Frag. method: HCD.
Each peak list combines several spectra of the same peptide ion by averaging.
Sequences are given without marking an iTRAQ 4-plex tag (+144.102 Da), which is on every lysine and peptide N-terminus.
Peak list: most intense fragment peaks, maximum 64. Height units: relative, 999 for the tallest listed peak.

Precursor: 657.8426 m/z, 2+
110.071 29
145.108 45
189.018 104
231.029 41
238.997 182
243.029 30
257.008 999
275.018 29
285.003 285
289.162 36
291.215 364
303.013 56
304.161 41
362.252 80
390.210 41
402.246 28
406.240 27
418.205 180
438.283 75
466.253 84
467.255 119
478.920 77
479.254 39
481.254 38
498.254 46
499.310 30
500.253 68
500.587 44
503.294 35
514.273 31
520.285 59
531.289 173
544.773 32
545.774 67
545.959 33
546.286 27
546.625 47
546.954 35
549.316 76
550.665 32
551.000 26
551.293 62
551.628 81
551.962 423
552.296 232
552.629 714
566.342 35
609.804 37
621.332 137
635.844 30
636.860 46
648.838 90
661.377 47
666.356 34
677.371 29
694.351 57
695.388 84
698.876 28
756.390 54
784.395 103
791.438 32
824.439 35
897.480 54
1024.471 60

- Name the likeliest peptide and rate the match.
  #1 GSELYTNDK (prob. 99%)

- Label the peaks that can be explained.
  {"tag ion": 145.11, "b2": 289.16, "y1": 291.22, "a3": 390.21, "y2": 406.24, "b3": 418.21, "a4": 503.29, "y3": 520.29, "b4": 531.29, "y4": 621.33, "prec-H2O²⁺": 648.84, "a5": 666.36, "b5": 694.35, "y5": 784.40, "y6": 897.48, "b8": 1024.47}

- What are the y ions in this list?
  y1, y2, y3, y4, y5 and y6.

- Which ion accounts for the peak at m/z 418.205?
  m/z 418.205 represents b3, namely the first 3 residues (GSE), charge 1+.

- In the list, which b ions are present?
  b2, b3, b4, b5 and b8.